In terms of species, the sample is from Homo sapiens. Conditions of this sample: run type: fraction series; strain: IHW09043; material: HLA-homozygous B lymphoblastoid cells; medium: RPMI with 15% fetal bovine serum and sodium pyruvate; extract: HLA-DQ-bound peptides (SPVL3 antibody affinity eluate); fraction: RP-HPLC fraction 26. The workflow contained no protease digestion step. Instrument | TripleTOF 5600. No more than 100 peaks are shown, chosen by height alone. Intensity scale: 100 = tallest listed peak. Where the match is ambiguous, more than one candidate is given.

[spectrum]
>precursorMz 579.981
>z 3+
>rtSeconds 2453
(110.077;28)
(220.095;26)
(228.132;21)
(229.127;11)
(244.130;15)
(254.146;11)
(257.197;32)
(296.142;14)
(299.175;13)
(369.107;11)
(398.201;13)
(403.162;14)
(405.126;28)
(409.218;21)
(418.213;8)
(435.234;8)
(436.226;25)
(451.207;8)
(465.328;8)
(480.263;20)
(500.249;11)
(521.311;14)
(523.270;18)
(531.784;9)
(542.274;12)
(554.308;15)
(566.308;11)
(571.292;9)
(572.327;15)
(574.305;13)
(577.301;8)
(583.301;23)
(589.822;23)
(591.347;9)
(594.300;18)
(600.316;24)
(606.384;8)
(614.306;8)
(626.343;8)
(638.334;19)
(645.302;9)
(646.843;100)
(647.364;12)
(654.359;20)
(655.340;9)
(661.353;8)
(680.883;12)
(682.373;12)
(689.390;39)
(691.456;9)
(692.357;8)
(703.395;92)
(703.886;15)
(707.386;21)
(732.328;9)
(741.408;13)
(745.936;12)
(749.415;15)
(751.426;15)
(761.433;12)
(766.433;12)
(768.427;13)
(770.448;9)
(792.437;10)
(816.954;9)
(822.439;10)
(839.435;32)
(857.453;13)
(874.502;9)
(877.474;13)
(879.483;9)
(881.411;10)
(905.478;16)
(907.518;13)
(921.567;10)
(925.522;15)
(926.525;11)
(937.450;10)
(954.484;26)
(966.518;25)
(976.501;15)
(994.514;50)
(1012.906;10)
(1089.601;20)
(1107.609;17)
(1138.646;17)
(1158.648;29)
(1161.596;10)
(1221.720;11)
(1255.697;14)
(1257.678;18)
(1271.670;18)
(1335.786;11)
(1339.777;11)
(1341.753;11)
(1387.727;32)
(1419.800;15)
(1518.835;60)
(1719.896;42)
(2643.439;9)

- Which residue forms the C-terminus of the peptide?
  Serine, written S.

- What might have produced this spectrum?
  [Gln->pyro-Glu]-QVKNFVASHIANILNS
How sure: very high, 99%
Not ruled out: none close

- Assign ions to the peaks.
  y2 (220.095), int IAN (299.175), b4-H2O (435.234), b4-NH3 (436.226), b10++ (554.308), a5 (572.327), precursor-NH3+++ (574.305), b5-NH3 (583.301), b11++ (589.822), b5 (600.316), y6-NH3 (614.306), b12-NH3++ (638.334), b12++ (646.843), b6-NH3 (682.373), b13++ (703.395), b14-NH3++ (751.426), b15++ (816.954), b8-H2O (839.435), b8 (857.453), a9 (966.518), b9-H2O (976.501), b9 (994.514), b10-H2O (1089.601), b10 (1107.609), y11 (1138.646), b11-NH3 (1161.596), b13-H2O (1387.727), b14 (1518.835)

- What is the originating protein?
  Apolipoprotein B-100 (APOB, P04114), residues 588 to 603.

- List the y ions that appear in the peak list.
  y2 and y11.

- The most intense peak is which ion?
  m/z 646.843 represents b12++, namely the first 12 residues (QVKNFVASHIAN), charge 2+.

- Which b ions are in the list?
  b5, b8, b9, b10, b11, b12, b13, b14 and b15.